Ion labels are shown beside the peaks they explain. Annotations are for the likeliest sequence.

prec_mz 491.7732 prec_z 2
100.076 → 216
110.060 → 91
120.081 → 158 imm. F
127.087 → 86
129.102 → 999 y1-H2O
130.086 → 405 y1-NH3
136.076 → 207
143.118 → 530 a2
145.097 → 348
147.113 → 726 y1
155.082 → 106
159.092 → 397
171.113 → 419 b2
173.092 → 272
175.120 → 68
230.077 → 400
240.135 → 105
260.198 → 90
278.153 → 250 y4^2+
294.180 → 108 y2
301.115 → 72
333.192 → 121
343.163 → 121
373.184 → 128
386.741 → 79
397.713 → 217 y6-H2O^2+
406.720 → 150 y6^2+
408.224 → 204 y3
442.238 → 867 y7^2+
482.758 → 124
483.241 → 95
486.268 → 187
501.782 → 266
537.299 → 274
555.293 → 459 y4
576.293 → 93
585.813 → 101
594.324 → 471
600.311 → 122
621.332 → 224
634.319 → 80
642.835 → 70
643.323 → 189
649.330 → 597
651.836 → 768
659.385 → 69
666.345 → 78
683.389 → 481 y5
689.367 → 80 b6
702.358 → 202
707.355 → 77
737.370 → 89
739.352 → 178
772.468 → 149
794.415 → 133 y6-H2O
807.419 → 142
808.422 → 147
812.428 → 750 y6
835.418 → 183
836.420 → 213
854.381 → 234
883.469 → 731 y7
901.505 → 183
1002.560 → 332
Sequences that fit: {"VAEKFNFK": "very strong, 99%"}
PTMs: none
Monoisotopic mass: 981.5284 Da
Intensity explained: 46%
Cleavages seen: 7 of 7
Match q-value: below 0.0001
Protein match: Amidohydrolase (Celly_0272, F0RH69)
Position in protein: 785-792
Neutral mass: 981.532 Da
Another precursor seems to contribute: ATDNATELRDQLK (3+, m/z 492.26): 173.09 b2, 260.20 y2, 659.39 y5, 772.47 y6, 901.51 y7, 1002.56 y8

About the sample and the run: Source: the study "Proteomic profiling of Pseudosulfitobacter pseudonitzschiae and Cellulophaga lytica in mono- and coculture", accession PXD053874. Species listed for the study: Cellulophaga lytica and Pseudosulfitobacter pseudonitzschiae. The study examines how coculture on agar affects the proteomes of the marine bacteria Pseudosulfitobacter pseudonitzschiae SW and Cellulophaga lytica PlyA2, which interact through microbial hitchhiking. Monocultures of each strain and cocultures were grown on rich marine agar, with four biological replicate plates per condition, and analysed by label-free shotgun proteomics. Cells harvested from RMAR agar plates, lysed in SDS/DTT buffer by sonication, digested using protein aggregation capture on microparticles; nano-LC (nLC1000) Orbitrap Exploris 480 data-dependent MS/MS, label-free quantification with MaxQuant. Conditions of this sample: material: cells from agar colonies; medium: RMAR agar (1.2% agar). For digestion, trypsin was used. Spectra were acquired by HCD fragmentation; the instrument was Orbitrap Exploris 480.